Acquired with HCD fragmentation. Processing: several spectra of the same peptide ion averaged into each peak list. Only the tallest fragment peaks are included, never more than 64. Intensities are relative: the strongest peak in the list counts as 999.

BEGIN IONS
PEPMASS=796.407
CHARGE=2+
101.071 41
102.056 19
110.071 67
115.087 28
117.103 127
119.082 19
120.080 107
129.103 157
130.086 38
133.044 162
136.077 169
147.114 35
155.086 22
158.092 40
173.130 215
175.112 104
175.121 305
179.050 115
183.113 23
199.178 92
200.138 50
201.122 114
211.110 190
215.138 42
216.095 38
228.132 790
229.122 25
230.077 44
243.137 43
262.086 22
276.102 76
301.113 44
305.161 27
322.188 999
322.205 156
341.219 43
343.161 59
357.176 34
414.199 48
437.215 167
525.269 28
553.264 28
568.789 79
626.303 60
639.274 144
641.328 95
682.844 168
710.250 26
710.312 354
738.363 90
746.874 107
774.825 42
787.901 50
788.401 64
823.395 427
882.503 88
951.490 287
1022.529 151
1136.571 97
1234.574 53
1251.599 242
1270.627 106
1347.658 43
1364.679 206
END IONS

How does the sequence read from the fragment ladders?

The precursor, m/z 796.407 with charge state 2+, has neutral mass 1590.799 Da.

y series | from C-terminus | start H2O + H+ (19.018):
y1 175.121: +156.103 = R
y2 322.188: +147.067 = F
y3 437.215: +115.027 = D
y5 639.274: +202.059 = a gap that may be A + M, or C + V, or D + S (this step gives no order)
y6 710.312: +71.038 = A
y7 823.395: +113.083 = L/I
y8 951.490: +128.095 = K
y9 1022.529: +71.039 = A
y10 1136.571: +114.042 = N
y11 1251.599: +115.028 = D
y12 1364.679: +113.080 = L/I
Going from the last y ion to the whole peptide (MH+): 227.13 = a gap that may be A + R, or L/I + N, or Q + V (this step gives no order)

b ladder, starting at 1.007 for a proton, read from the N-terminus:
b2 228.132: +227.125 = a gap that may be A + R, or L/I + N, or Q + V (this step gives no order)
b3 341.219: +113.087 = L/I
b? 641.328: +300.109 = a gap that may be H + Y, or N + W (this step gives no order)
b? 882.503: +241.175 = a gap that may be K + L/I (this step gives no order)
b? 1270.627: +388.124 = an unresolved gap
How far from the last b ion to MH+ minus water? 303.17 = a gap that may be F + R (this step gives no order)

What the steps support is {227.125}LDNAKLA{202.059}DFR; they leave the rest open. L = Leu or Ile.

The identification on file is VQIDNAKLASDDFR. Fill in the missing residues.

- VQ: calculated 227.127, observed 227.125
- SD: calculated 202.059, observed 202.059
The peptide's calculated mass is 1590.800 Da.

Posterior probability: 0.99
Labelled peaks:
322.188 → y2+
228.132 → b2+
823.395 → y7+
710.312 → y6+
175.121 → y1+
951.490 → y8+
1251.599 → y11+
1364.679 → y12+
211.110 → b2-NH3+
682.844 → y12++
437.215 → y3+
1022.529 → y9+
639.274 → y5+
201.122 → internal ID-CO
746.874 → y13++
120.080 → immonium F
1270.627 → b12+
1136.571 → y10+
641.328 → b6+
738.363 → y13-NH3++
882.503 → b8+
568.789 → y10++
788.401 → prec-NH3++ 13C
626.303 → y11++
343.161 → internal IDN
1234.574 → y11-NH3+
200.138 → a2+
787.901 → prec-NH3++
414.199 → internal IDNA
230.077 → internal DN
301.113 → internal DNA
1347.658 → y12-NH3+
341.219 → b3+
101.071 → immonium Q
158.092 → y1-NH3+
357.176 → internal QID
553.264 → b5-NH3+
305.161 → y2-NH3+
229.122 → internal ID